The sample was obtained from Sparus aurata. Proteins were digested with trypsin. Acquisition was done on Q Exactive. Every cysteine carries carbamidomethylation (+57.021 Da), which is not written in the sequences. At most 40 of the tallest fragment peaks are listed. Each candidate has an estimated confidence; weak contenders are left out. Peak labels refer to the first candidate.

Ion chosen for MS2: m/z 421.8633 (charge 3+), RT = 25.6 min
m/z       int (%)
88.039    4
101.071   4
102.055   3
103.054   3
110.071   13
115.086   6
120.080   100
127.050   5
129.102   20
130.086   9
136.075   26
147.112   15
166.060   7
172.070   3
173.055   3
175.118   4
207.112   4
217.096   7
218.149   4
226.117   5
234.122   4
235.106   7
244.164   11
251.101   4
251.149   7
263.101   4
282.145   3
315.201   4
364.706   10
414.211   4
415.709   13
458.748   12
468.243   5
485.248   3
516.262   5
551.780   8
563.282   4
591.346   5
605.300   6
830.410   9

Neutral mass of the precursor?
1262.568 Da, found by subtracting 1.00728 from the m/z and multiplying the difference by 3.

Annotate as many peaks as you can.
F immonium at 120.080 | Y immonium at 136.075 | y1-H2O at 129.102 | y1 at 147.112 | H immonium at 110.071 | y7++ at 415.709 | y1-NH3 at 130.086 | y7 at 830.410 | a2 at 235.106 | y5 at 605.300 | int(PQ) at 226.117 | y4 at 468.243 | y2 at 218.149 | Q immonium at 101.071 | b2 at 263.101 | int(SY) at 251.101 | D immonium at 88.039 | int(GN) at 172.070 | int(DG) at 173.055

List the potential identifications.
FDGNPQHSYAK (0.99)

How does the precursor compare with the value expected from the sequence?
Referenced to the computed m/z of 421.8633, the error is +0.1 ppm.

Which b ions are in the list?
b2.

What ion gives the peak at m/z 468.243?
The ion y4 gives the peak at m/z 468.243; it corresponds to the last 4 residues (SYAK), charge 1+.

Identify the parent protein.
Cysteine--tRNA ligase, cytoplasmic (CARS1, A0A671X7Q2), residues 362 to 372.